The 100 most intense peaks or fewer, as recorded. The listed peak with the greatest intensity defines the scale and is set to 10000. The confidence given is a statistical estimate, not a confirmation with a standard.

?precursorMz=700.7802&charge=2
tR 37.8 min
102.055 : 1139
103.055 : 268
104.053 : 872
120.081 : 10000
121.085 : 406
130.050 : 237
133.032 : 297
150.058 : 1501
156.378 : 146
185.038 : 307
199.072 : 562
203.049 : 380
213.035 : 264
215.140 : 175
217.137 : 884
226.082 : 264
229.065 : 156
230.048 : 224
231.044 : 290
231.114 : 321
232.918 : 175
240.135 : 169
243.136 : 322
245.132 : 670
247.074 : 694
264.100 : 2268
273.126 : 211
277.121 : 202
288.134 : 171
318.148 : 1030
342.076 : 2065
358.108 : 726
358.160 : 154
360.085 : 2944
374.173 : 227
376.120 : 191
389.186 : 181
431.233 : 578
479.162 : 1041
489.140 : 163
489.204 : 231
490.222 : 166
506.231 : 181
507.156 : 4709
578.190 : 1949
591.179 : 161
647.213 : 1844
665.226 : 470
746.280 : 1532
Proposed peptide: C(pyrocam)SEFASVMIENM
Chance of being right: 75%
Marked peaks:
102.055 → Imm-E
104.053 → Imm-M
120.081 → Imm-F
121.085 → Imm-F M+1
150.058 → y1
203.049 → a2
213.035 → b2-H2O
215.140 → internal IE-CO
217.137 → internal MI-CO
231.044 → b2
231.114 → internal VM
243.136 → internal IE
245.132 → internal MI
247.074 → y2-NH3
264.100 → y2
277.121 → internal EF
318.148 → internal SVM
342.076 → b3-H2O
360.085 → b3
374.173 → internal MIE
376.120 → y3-NH3
389.186 → internal ASVM
431.233 → internal SVMI
479.162 → a4
489.140 → b4-H2O
489.204 → y4-NH3
506.231 → y4
507.156 → b4
578.190 → b5
647.213 → b6-H2O
665.226 → b6
746.280 → b7-H2O

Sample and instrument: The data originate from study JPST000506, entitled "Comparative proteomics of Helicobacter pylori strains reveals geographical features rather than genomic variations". Conditions of this sample: organism: Helicobacter pylori. Protease: trypsin.